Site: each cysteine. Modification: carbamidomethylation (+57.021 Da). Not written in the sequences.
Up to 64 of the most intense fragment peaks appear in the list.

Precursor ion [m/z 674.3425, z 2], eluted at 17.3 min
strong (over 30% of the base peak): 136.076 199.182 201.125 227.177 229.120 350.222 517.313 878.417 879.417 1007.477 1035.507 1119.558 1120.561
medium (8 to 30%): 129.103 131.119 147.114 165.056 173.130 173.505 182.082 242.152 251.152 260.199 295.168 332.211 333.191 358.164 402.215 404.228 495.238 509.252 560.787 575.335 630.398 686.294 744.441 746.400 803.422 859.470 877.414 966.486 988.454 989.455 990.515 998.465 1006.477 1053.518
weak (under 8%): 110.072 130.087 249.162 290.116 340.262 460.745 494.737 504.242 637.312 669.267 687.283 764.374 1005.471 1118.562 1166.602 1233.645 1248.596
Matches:
- HLVPQGNGYSLY: 0.99
Mods: none
Chemical formula: C62H90N16O18
Precursor error: +6.3 ppm
Cleavages seen: 8 of 11
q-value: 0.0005
Source protein: Branched-chain-amino-acid aminotransferase, mitochondrial (BAT1, P38891)
Specificity: one end was not made by the enzyme
Peak labels: b3 (350.222), imm Y (136.076), b10-H2O (1035.507), b3-H2O (332.211), y1 (182.082), b2 (251.152), b8 (803.422), b10 (1053.518), b8++ (402.215), y2 (295.168), b9 (966.486), b5 (575.335), b7 (746.400), y9 (998.465), imm H (110.072), b11 (1166.602)

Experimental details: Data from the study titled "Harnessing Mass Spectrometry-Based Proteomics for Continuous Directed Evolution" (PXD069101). In terms of species, the sample is from Saccharomyces cerevisiae. The sample: method: nano C18 LC, Orbitrap Fusion DDA, label-free. The enzyme used for digestion was trypsin. Fragmentation mode: HCD.